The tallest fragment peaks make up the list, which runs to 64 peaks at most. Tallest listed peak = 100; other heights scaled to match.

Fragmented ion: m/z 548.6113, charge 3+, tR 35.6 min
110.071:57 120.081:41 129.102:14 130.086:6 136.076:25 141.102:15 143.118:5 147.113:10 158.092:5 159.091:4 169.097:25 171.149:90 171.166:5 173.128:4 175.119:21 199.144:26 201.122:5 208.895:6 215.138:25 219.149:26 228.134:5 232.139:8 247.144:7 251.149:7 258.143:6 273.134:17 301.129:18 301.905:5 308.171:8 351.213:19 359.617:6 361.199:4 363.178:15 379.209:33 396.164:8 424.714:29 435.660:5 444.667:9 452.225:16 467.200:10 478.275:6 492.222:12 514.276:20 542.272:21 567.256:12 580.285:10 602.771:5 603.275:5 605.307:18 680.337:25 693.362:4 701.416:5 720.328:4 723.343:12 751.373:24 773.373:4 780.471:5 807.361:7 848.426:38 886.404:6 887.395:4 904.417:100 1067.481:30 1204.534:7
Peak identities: [(175.119, "y1"), (232.139, "y2"), (363.178, "y3"), (492.222, "y4"), (605.307, "y5"), (720.328, "y6"), (807.361, "y7"), (904.417, "y8"), (1067.481, "y9"), (1204.534, "y10"), (602.771, "y10²⁺"), (723.343, "y13²⁺"), (199.144, "b2"), (158.092, "y1-NH3"), (886.404, "y8-H2O"), (887.395, "y8-NH3"), (171.149, "a2"), (228.134, "VAG internal"), (251.149, "IH internal"), (273.134, "HY-CO internal"), (301.129, "HY internal"), (308.171, "GIH internal"), (379.209, "AGIH internal"), (110.071, "imm H"), (136.076, "imm Y"), (603.275, "y10²⁺ isotope")]
Proposed sequence: VVAGIHYPSDIEMGR 0.99
Modifications: none
Chemical formula: C72H114N20O22S
Mass error: -1.0 ppm
Intensity explained: 53%
Backbone bonds with an ion: 11 of 14
Precursor neutral mass: 1642.812 Da

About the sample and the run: For digestion, trypsin was used. Recorded with HCD fragmentation (instrument: Q Exactive).